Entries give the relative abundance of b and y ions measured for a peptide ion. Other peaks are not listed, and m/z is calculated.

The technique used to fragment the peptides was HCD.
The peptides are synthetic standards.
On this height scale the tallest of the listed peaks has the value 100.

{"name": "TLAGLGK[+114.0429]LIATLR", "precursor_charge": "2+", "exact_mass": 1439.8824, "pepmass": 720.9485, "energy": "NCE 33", "mz_array": [175.12, 215.14, 286.18, 288.20, 343.20, 389.25, 456.28, 460.29, 464.80, 493.31, 513.30, 549.85, 573.37, 578.36, 613.88, 670.42, 686.46, 755.44, 868.53, 928.59, 981.61, 985.62, 1052.65, 1098.70, 1155.72, 1226.76], "intensity_array": [10, 46, 11, 7, 23, 20, 7, 48, 5, 13, 1, 12, 36, 19, 54, 6, 49, 6, 6, 21, 5, 100, 3, 16, 42, 44], "ion": ["y1", "b2", "b3", "y2", "b4", "y3", "b5", "y4", "y7^2+", "y8^2+", "b6", "y9^2+", "y5", "y10^2+", "y11^2+", "y12^2+", "y6", "b7", "b8", "y7", "b9", "y8", "b10", "y9", "y10", "y11"]}

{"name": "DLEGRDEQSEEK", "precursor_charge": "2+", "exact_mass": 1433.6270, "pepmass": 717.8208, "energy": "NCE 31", "mz_array": [147.11, 229.12, 276.16, 358.16, 405.20, 472.21, 492.23, 515.73, 539.24, 580.25, 603.77, 620.29, 644.77, 660.31, 686.31, 749.33, 815.35, 864.36, 943.41, 1030.44, 1077.48, 1159.49, 1206.52, 1288.53], "intensity_array": [56, 26, 72, 6, 11, 5, 24, 5, 46, 2, 17, 10, 4, 100, 24, 14, 23, 8, 33, 21, 8, 74, 10, 51], "ion": ["y1", "b2", "y2", "b3", "y3", "b8^2+", "y4", "b9^2+", "y9^2+", "b10^2+", "y10^2+", "y5", "b11^2+", "y11^2+", "b6", "y6", "b7", "y7", "b8", "b9", "y9", "b10", "y10", "b11"]}

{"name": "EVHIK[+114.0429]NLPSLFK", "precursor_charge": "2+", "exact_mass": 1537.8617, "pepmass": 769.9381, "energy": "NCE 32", "mz_array": [147.11, 294.18, 366.18, 407.27, 479.26, 494.30, 591.35, 655.88, 704.43, 705.42, 721.40, 818.48, 835.44, 948.53, 1060.61, 1132.61, 1173.70, 1245.69, 1310.76], "intensity_array": [42, 68, 100, 15, 21, 15, 80, 99, 19, 14, 12, 37, 14, 38, 58, 13, 40, 16, 7], "ion": ["y1", "y2", "b3", "y3", "b4", "y4", "y5", "y10^2+", "y6", "y11^2+", "b5", "y7", "b6", "b7", "y8", "b9", "y9", "b10", "y10"]}

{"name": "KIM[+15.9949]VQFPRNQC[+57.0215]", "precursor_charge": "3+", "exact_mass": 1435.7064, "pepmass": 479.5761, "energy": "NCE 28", "mz_array": [179.05, 195.11, 242.19, 244.65, 308.68, 337.66, 382.21, 389.22, 488.29, 508.79, 565.81, 577.25, 616.35, 629.84, 674.30, 763.42, 821.37], "intensity_array": [60, 3, 4, 2, 21, 16, 4, 17, 35, 5, 21, 7, 74, 44, 100, 11, 14], "ion": ["y1", "b3^2+", "b2", "b4^2+", "b5^2+", "y5^2+", "b6^2+", "b3", "b4", "b8^2+", "b9^2+", "y4", "b5", "b10^2+", "y5", "b6", "y6"]}

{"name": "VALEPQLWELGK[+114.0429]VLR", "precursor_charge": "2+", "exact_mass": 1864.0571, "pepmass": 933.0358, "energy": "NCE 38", "mz_array": [171.11, 175.12, 284.20, 288.20, 387.27, 413.24, 629.41, 638.35, 686.43, 726.92, 799.51, 928.56, 1114.64, 1227.72, 1355.78, 1452.83, 1581.87], "intensity_array": [40, 17, 23, 6, 7, 7, 5, 3, 34, 4, 37, 48, 82, 50, 13, 100, 5], "ion": ["b2", "y1", "b3", "y2", "y3", "b4", "y4", "b6", "y5", "y11^2+", "y6", "y7", "y8", "y9", "y10", "y11", "y12"]}

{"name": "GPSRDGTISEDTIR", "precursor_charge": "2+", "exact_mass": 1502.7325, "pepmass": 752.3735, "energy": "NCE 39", "mz_array": [155.08, 175.12, 242.11, 288.20, 389.25, 398.21, 504.28, 513.24, 558.25, 631.82, 633.32, 671.31, 720.35, 784.39, 833.44, 871.43, 934.48, 991.51, 1000.47, 1106.53, 1115.50, 1216.54], "intensity_array": [21, 100, 9, 12, 85, 12, 21, 21, 6, 3, 6, 9, 26, 15, 15, 9, 9, 44, 18, 29, 56, 9], "ion": ["b2", "y1", "b3", "y2", "y3", "b4", "y4", "b5", "b11^2+", "y11^2+", "y5", "b7", "y6", "b8", "y7", "b9", "y8", "y9", "b10", "y10", "b11", "b12"]}

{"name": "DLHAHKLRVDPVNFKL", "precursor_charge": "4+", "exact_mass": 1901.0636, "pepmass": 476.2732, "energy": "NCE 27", "mz_array": [132.10, 229.12, 260.20, 287.64, 351.69, 357.55, 366.18, 395.89, 407.27, 428.24, 437.21, 443.61, 461.26, 486.28, 489.29, 499.28, 512.97, 521.31, 535.81, 558.66, 574.27, 593.33, 600.86, 641.85, 664.91, 691.39, 717.43, 748.41, 821.94], "intensity_array": [12, 3, 9, 2, 3, 7, 5, 100, 5, 23, 3, 2, 6, 1, 1, 7, 4, 28, 3, 17, 2, 19, 3, 28, 2, 11, 21, 16, 3], "ion": ["y1", "b2", "y2", "b5^2+", "b6^2+", "b9^3+", "b3", "b10^3+", "y3", "b11^3+", "b4", "y11^3+", "b12^3+", "b8^2+", "y12^3+", "b13^3+", "y13^3+", "y4", "b9^2+", "y14^3+", "b5", "b10^2+", "y10^2+", "b11^2+", "y11^2+", "b12^2+", "y6", "b13^2+", "b14^2+"]}

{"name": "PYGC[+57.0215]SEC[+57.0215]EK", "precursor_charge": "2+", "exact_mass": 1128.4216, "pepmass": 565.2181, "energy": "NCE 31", "mz_array": [147.11, 261.12, 276.16, 318.14, 406.65, 436.19, 478.18, 516.69, 565.21, 652.26, 694.25, 812.29, 869.31, 983.32, 1032.38], "intensity_array": [5, 18, 2, 5, 2, 8, 3, 4, 100, 10, 2, 11, 90, 2, 58], "ion": ["y1", "b2", "y2", "b3", "y6^2+", "y3", "b4", "y8^2+", "b5", "y5", "b6", "y6", "y7", "b8", "y8"]}

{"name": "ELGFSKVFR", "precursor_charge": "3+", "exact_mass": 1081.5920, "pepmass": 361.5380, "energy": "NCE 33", "mz_array": [175.12, 275.18, 318.70, 322.19, 392.23, 420.74, 421.26, 477.28, 549.35, 636.38, 783.45, 840.47], "intensity_array": [28, 9, 29, 39, 12, 31, 100, 2, 34, 87, 2, 3], "ion": ["y1", "y4^2+", "y5^2+", "y2", "y6^2+", "y7^2+", "y3", "y8^2+", "y4", "y5", "y6", "y7"]}

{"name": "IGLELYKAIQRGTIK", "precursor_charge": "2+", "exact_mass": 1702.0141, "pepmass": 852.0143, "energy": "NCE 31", "mz_array": [147.11, 171.11, 260.20, 284.20, 413.24, 418.27, 507.82, 526.32, 574.37, 589.36, 645.90, 689.39, 702.43, 710.42, 722.42, 766.96, 778.96, 795.47, 815.51, 817.48, 886.55, 888.52, 1001.60, 1014.64, 1129.66, 1177.71, 1285.76, 1290.79, 1419.83, 1443.83], "intensity_array": [10, 12, 9, 19, 61, 12, 5, 20, 15, 9, 39, 18, 24, 33, 25, 19, 40, 52, 41, 8, 100, 20, 12, 83, 3, 77, 5, 25, 6, 6], "ion": ["y1", "b2", "y2", "b3", "b4", "y4", "y9^2+", "b5", "y5", "y10^2+", "y11^2+", "b6", "y6", "y12^2+", "b13^2+", "y13^2+", "b14^2+", "y14^2+", "y7", "b7", "y8", "b8", "b9", "y9", "b10", "y10", "b11", "y11", "y12", "b13"]}

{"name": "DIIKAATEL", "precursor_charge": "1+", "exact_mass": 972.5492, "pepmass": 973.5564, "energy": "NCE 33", "mz_array": [229.12, 261.14, 342.20, 362.19, 433.23, 470.30, 504.27, 541.33, 612.37, 632.36, 713.42, 745.45, 842.46], "intensity_array": [100, 2, 50, 3, 1, 16, 2, 95, 46, 48, 10, 9, 10], "ion": ["b2", "y2", "b3", "y3", "y4", "b4", "y5", "b5", "b6", "y6", "b7", "y7", "b8"]}

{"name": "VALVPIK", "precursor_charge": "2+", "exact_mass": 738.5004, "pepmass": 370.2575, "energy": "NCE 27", "mz_array": [147.11, 171.11, 260.20, 284.20, 285.20, 357.25, 456.32, 569.40, 640.44], "intensity_array": [11, 24, 3, 7, 1, 100, 14, 32, 48], "ion": ["y1", "b2", "y2", "b3", "y5^2+", "y3", "y4", "y5", "y6"]}

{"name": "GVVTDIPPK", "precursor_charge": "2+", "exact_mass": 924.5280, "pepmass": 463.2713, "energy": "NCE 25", "mz_array": [147.11, 157.10, 244.17, 256.17, 335.69, 341.22, 357.21, 385.23, 454.30, 472.24, 569.33, 585.32, 670.38, 769.45, 779.43], "intensity_array": [4, 48, 9, 17, 2, 82, 5, 29, 25, 4, 28, 5, 91, 100, 4], "ion": ["y1", "b2", "y2", "b3", "y6^2+", "y3", "b4", "y7^2+", "y4", "b5", "y5", "b6", "y6", "y7", "b8"]}